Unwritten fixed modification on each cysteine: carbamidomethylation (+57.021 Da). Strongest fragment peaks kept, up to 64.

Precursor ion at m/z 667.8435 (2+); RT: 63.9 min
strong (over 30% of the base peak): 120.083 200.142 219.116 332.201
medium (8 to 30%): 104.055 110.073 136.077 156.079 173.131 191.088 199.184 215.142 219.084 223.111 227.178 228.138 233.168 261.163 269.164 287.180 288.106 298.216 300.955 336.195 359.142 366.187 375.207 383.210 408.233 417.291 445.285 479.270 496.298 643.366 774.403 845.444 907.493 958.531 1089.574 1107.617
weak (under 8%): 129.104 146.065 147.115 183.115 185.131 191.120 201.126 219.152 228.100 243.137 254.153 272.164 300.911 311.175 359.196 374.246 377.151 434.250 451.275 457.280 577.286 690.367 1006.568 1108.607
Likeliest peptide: MSSALAMFLNIH, 99%
Mods: none; Molecular formula: C59H95N15O16S2; Matched intensity: 36%; Bonds covered: 9 of 11; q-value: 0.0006; Protein match: M3 family oligoendopeptidase (RAK27_06750, A0AAW9JS55); Protein positions: 449-460; Specificity: one end was not made by the enzyme; Order not shown by the fragments: M1-S2, S3-A4
Peak identities: 104.055: imm M, 110.073: imm H, 120.083: imm F, 156.079: y1, 191.088: a2, 219.084: b2, 254.153: internal SAL-H2O, 269.164: y2, 272.164: internal SAL, 288.106: b3-H2O, 359.142: b4-H2O, 359.196: internal SSAL, 366.187: y3-NH3, 375.207: internal FLN, 377.151: b4, 383.210: y3, 479.270: y4-NH3, 496.298: y4, 643.366: y5, 774.403: y6, 845.444: y7, 958.531: y8

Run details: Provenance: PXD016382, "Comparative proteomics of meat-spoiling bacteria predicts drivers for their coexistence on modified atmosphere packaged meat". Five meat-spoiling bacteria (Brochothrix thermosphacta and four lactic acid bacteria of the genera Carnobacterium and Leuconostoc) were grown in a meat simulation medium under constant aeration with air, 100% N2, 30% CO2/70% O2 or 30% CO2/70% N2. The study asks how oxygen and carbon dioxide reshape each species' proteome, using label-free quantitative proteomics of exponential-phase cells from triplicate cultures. Sample conditions: material: bacterial cells; medium: meat simulation medium; time: exponential growth phase. Digestion of the proteins employed trypsin. How were the spectra acquired? On Q Exactive HF-X, using HCD.